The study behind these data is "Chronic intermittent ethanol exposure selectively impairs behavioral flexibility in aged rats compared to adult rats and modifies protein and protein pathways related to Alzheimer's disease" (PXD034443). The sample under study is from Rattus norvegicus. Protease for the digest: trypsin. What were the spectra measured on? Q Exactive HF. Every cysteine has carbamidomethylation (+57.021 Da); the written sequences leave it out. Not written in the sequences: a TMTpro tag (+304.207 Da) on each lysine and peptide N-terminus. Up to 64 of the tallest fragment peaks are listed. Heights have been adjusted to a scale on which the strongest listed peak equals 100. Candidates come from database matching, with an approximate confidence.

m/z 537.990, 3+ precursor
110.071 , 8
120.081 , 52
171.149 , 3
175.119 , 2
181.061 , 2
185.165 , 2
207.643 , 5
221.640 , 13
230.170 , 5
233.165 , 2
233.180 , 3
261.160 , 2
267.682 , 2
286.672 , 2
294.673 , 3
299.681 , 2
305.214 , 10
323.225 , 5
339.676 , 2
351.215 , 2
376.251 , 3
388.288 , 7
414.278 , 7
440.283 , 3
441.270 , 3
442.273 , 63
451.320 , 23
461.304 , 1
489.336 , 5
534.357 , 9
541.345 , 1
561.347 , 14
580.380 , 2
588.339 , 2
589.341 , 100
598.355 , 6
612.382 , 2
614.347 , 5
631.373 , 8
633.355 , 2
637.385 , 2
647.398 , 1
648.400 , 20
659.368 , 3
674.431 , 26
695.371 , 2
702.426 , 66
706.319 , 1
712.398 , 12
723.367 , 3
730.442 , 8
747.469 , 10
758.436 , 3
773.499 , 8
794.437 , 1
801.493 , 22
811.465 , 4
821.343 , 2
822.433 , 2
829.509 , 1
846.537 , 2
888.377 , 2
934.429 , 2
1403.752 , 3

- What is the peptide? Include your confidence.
  HFLVVNM(ox)K, very strong, 99%

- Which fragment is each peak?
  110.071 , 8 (imm(H))
120.081 , 52 (imm(F))
171.149 , 3 (?)
175.119 , 2 (?)
181.061 , 2 (?)
185.165 , 2 (?)
207.643 , 5 (?)
221.640 , 13 (b1++)
230.170 , 5 (?)
233.165 , 2 (int. FL-CO)
233.180 , 3 (?)
261.160 , 2 (int. FL)
267.682 , 2 (y2-CH4SO++)
286.672 , 2 (?)
294.673 , 3 (?)
299.681 , 2 (y2++)
305.214 , 10 (tag ion)
323.225 , 5 (?)
339.676 , 2 (?)
351.215 , 2 (?)
376.251 , 3 (?)
388.288 , 7 (?)
414.278 , 7 (a1)
440.283 , 3 (?)
441.270 , 3 (?)
442.273 , 63 (b1)
451.320 , 23 (y1)
461.304 , 1 (?)
489.336 , 5 (?)
534.357 , 9 (y2-CH4SO)
541.345 , 1 (?)
561.347 , 14 (a2)
580.380 , 2 (?)
588.339 , 2 (?)
589.341 , 100 (b2)
598.355 , 6 (y2)
612.382 , 2 (?)
614.347 , 5 (?)
631.373 , 8 (?)
633.355 , 2 (?)
637.385 , 2 (?)
647.398 , 1 (?)
648.400 , 20 (y3-CH4SO)
659.368 , 3 (?)
674.431 , 26 (a3)
695.371 , 2 (y3-NH3)
702.426 , 66 (b3)
706.319 , 1 (?)
712.398 , 12 (y3)
723.367 , 3 (?)
730.442 , 8 (?)
747.469 , 10 (y4-CH4SO)
758.436 , 3 (?)
773.499 , 8 (a4)
794.437 , 1 (y4-NH3)
801.493 , 22 (b4)
811.465 , 4 (y4)
821.343 , 2 (?)
822.433 , 2 (?)
829.509 , 1 (?)
846.537 , 2 (y5-CH4SO)
888.377 , 2 (?)
934.429 , 2 (?)
1403.752 , 3 (?)

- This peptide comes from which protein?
  Phosphatidylethanolamine-binding protein 1 (Pebp1, P31044), residues 86 to 93 (other genes whose proteins hold it: 1).

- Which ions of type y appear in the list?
  y1, y2, y3 and y4.